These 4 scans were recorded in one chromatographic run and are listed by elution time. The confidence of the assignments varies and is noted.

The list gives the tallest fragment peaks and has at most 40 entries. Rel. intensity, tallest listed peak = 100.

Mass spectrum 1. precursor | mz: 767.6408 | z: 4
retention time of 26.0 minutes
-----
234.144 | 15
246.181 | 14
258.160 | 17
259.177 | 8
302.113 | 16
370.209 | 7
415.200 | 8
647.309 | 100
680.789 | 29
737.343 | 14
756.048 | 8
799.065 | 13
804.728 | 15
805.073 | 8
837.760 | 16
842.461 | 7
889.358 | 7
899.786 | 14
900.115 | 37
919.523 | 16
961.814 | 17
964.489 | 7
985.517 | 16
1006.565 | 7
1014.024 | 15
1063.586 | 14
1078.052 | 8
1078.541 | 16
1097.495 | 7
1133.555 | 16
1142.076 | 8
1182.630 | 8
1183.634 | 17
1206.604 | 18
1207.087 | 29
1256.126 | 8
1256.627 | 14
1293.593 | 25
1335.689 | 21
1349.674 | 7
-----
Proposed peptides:
1. LAGQWVEQEVEDRPEVKDENAGVLEVK via the M+1 peak - toss-up
2. LAGQWVEQEVEDRPEVKDEN[Deamidated]AGVLEVK - long shot
Precursor neutral mass: 3066.534 Da (M+1 peak)
Fragment ions (best match):
  900.115 y23³⁺ isotope
  1206.604 y21²⁺
  1183.634 y11-H2O
  1133.555 y20-NH3²⁺
  837.760 y22³⁺
  804.728 y21³⁺
  246.181 y2
  899.786 y23³⁺
  1256.627 y22²⁺ isotope
  415.200 int WVE
  1142.076 y20²⁺
  1256.126 y22²⁺
  1078.052 y19²⁺
  370.209 b4

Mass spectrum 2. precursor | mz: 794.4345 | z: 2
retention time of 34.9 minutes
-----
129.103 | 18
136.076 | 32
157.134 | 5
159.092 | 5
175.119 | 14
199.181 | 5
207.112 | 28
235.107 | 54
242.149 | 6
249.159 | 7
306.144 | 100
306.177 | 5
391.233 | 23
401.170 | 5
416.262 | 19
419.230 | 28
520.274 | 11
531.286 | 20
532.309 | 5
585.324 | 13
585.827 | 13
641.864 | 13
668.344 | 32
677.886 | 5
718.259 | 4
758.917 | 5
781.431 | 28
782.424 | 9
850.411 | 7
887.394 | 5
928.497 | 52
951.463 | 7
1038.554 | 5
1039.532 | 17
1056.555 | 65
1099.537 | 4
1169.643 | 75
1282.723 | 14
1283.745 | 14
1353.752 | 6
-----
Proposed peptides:
1. AYAIIQFLHDQLR - near certain
Modified residues: none
Bonds covered: 11 of 12
Precursor neutral mass: 1586.854 Da
Residues the ladder does not order: Q11-L12
Fragment ions:
  306.144 b3
  1169.643 y9
  1056.555 y8
  235.107 b2
  928.497 y7
  136.076 imm Y
  668.344 y5
  419.230 b4
  781.431 y6
  207.112 a2
  391.233 a4
  531.286 y4
  416.262 y3
  1039.532 y8-NH3
  1282.723 y10
  175.119 y1
  585.827 y9²⁺ isotope
  585.324 y9²⁺
  641.864 y10²⁺
  520.274 y8-NH3²⁺
  1353.752 y11
  242.149 int IQ
  532.309 b5
  1038.554 y8-H2O
  758.917 y12²⁺

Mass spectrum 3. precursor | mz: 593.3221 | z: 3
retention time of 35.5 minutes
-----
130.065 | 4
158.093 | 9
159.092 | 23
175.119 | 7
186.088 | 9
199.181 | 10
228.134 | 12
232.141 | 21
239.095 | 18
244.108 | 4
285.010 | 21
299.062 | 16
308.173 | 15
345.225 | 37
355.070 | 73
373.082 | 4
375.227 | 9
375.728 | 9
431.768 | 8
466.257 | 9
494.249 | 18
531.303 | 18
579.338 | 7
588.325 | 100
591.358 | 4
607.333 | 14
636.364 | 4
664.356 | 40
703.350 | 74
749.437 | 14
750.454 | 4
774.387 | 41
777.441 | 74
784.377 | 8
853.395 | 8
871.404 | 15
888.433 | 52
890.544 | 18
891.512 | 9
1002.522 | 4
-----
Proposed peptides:
1. LGHWLGLLNADGWIGR - near certain
Modified residues: none
Bonds covered: 13 of 15
Precursor neutral mass: 1776.944 Da
Residues the ladder does not order: L1-H3
Fragment ions:
  588.325 y5
  703.350 y6
  777.441 b7
  888.433 y8
  774.387 y7
  664.356 b6
  345.225 y3
  159.092 imm W
  232.141 y2
  494.249 b4
  531.303 y4
  308.173 b3
  871.404 y8-NH3
  607.333 b5
  228.134 int LN
  158.093 y1-NH3
  466.257 a4
  186.088 int NA
  175.119 y1
  579.338 a5
  636.364 a6
  244.108 int GW

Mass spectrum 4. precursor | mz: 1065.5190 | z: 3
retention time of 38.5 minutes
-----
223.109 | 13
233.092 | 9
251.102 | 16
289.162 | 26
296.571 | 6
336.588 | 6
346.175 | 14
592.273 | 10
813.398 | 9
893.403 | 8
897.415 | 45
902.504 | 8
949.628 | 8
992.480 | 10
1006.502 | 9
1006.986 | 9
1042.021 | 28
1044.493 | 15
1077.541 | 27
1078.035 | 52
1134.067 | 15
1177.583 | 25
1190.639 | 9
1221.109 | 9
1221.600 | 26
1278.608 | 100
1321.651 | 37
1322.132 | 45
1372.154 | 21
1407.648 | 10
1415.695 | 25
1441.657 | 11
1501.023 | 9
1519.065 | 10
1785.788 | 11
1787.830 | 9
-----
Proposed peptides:
1. YSLSTSNSSIAALLC[Carbamidomethyl]ALYPHFPAHSTDNR via the M+1 peak - very likely
Modified residues: carbamidomethylation on C15
Bonds covered: 18 of 28
Precursor neutral mass: 3193.535 Da (M+1 peak)
Residues the ladder does not order: Y1-S2, S6-N7, A16-L17, P19-H20, P22-H24, S25-D27, N28-R29
Fragment ions:
  1278.608 y11
  1078.035 y19²⁺ isotope
  897.415 y8
  1321.651 y24²⁺
  1042.021 y18²⁺
  1077.541 y19²⁺
  289.162 y2
  1177.583 y21²⁺
  1415.695 y26²⁺
  1372.154 y25²⁺
  251.102 b2
  1044.493 y9
  1134.067 y20²⁺
  346.175 b3-H2O
  223.109 a2
  1785.788 y15
  1441.657 y12
  592.273 y5
  1221.109 y22²⁺
  813.398 y14²⁺
  1006.502 y17²⁺
  233.092 b2-H2O
  893.403 y15²⁺

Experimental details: Organism: Homo sapiens. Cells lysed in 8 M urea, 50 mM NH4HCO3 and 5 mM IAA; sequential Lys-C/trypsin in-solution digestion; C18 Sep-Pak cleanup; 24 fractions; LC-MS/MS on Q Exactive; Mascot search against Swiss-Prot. Conditions of this sample: run type: fraction series; strain: Hep3B; material: cells; health: hepatocellular carcinoma; method: Q Exactive, data-dependent LC-MS/MS; fraction: fraction 22. Fragmentation = HCD.